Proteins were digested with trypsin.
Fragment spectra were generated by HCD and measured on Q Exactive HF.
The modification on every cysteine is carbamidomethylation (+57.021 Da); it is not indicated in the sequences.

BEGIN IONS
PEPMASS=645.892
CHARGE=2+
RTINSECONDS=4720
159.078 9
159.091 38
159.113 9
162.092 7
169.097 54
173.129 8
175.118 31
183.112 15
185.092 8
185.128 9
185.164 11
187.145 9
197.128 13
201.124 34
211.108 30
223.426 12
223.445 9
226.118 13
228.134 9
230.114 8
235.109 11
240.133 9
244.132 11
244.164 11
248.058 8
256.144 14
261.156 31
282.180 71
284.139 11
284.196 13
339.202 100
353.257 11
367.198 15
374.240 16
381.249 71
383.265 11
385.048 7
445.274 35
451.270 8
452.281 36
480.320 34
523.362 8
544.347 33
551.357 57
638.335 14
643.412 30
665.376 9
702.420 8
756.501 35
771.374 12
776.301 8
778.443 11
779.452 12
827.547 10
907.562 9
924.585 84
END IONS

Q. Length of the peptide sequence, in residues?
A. A total of 13 residues.

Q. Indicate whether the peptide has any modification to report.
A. Yes, modified as follows: cyclisation to pyroglutamate on the N-terminus.

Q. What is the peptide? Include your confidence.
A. (pyro)-QVGVPALVVALNK
Est. probability: 0.99

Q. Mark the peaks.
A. y2 +NK 261.156 | y3 +L 374.240 | y4 +A 445.274 | y5 +V 544.347 | y6 +V 643.412 | y7 +L 756.501 | y8 +A 827.547 | y9 +P 924.585 | b2 +(pyro)-QV 211.108 | b4 +GV 367.198 | y2-NH3 244.132 | y9-NH3 907.562 | a2 183.112 | a3 240.133 | a4 339.202 | internal-PAL 282.180 | internal-ALV 284.196 | internal-VPAL 381.249 | internal-ALVV 383.265 | internal-PALVV 480.320 | internal-PALVVA 551.357

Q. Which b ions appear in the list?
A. b2 and b4.